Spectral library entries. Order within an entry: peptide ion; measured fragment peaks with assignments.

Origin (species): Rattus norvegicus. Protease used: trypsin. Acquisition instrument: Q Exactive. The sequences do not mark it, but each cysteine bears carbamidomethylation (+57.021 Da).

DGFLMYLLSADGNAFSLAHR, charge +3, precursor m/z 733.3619
- 120.080 (100) immonium F
- 123.080 (15)
- 129.102 (7)
- 136.075 (17) immonium Y
- 147.113 (8)
- 169.133 (11)
- 175.119 (14) y_1
- 185.129 (7) int(LA)
- 199.180 (25) int(LL-CO)
- 227.174 (21) int(LL)
- 249.158 (11) int(YL-CO)
- 267.118 (14)
- 277.155 (15) int(YL)
- 295.112 (17) int(MY)
- 298.214 (23)
- 312.175 (8) y_2
- 320.125 (44) b_3
- 383.216 (10) y_3
- 408.195 (16) int(LMY)
- 433.207 (11) b_4
- 583.328 (17) y_5
- 730.394 (15) y_6
- 801.429 (12) y_7
- 899.457 (9)
- 972.486 (16) y_9
- 1087.510 (14) y_10
- 1088.540 (12)
- 1098.656 (19)
- 1159.573 (8)
- 1245.583 (21) y_12
- 1358.690 (9) y_13
How sure: almost certain